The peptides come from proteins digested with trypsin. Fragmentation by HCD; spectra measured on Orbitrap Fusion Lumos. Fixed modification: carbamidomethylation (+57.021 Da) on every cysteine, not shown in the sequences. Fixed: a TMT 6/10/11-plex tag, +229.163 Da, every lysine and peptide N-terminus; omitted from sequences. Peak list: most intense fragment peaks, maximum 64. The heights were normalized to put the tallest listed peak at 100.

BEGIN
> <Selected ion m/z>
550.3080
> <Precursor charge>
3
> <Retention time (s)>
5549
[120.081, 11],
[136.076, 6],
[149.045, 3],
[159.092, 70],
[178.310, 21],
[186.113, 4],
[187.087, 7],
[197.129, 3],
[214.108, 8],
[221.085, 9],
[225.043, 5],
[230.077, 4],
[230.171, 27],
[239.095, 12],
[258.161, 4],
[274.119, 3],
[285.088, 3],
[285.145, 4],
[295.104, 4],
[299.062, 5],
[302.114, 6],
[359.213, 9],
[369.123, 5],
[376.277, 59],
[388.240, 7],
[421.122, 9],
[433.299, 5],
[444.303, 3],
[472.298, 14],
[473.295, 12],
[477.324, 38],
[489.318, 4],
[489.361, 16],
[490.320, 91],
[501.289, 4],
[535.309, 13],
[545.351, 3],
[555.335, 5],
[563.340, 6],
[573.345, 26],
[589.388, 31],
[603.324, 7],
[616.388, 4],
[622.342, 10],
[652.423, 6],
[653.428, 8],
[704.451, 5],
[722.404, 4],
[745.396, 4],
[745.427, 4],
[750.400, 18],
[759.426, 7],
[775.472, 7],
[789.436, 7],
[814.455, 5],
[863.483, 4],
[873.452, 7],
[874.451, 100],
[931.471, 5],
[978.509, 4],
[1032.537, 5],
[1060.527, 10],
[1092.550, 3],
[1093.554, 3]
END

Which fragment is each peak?
376.28: y1 +K
490.32: y2 +N
589.39: y3 +V
775.47: y4 +W
388.24: y4²⁺
359.21: b1 +E
472.30: b2 +I
573.35: b3 +T
759.43: b4 +W
874.45: b5 +D
1060.53: b6 +W
473.30: y2-NH3
555.34: b3-H2O
444.30: a2
545.35: a3
1032.54: a6
274.12: int WD-CO
302.11: int WD
159.09: imm. W
230.17: tag ion

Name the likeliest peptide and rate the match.
EITWDWVNK
Estimated confidence: secure

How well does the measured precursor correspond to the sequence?
From the calculated m/z, 550.3082, an error of -0.3 ppm follows.

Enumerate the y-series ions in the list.
y1, y2, y3 and y4.

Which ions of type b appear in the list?
b1, b2, b3, b4, b5 and b6.